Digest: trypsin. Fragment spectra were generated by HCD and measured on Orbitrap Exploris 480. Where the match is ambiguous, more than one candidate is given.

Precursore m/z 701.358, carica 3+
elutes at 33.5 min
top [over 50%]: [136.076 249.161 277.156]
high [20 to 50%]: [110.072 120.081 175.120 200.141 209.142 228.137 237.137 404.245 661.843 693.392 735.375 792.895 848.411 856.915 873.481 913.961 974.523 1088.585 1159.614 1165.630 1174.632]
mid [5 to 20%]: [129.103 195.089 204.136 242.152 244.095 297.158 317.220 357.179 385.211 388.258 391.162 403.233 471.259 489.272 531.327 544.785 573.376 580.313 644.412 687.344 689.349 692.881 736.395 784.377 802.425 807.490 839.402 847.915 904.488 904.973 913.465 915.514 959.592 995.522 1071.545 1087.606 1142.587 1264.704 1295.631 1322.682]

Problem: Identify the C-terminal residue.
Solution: R = arginine.

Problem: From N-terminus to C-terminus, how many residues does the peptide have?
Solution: Number of residues: 17.

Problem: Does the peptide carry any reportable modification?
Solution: No, nothing to report.

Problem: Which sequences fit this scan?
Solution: IYIQDFYANTNDLKLDR 99%

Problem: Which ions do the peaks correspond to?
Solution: 175.120: y1; 403.233: y3; 531.327: y4; 644.412: y5; 873.481: y7; 974.523: y8; 1088.585: y9; 544.785: y9 2+; 1159.614: y10; 580.313: y10 2+; 1322.682: y11; 661.843: y11 2+; 735.375: y12 2+; 792.895: y13 2+; 856.915: y14 2+; 913.465: y15 2+; 277.156: b2; 1071.545: y9-NH3; 1142.587: y10-NH3; 784.377: y13-NH3 2+; 847.915: y14-H2O 2+; 848.411: y14-NH3 2+; 249.161: a2; 242.152: int IQ; 244.095: int QD; 357.179: int IQD; 391.162: int QDF; 471.259: int NDLK; 120.081: immonium F; 136.076: immonium Y; 913.961: y15 2+ M+1

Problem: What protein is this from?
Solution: Outer membrane lipoprotein carrier protein LolA (C3Y92_11545, A0A4P6HP17, Solidesulfovibrio carbinolicus), residues 175 to 191.

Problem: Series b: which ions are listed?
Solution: b2.

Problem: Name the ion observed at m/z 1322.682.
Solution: The peak at m/z 1322.682 is assigned to y11, which represents the last 11 residues (YANTNDLKLDR), charge 1+.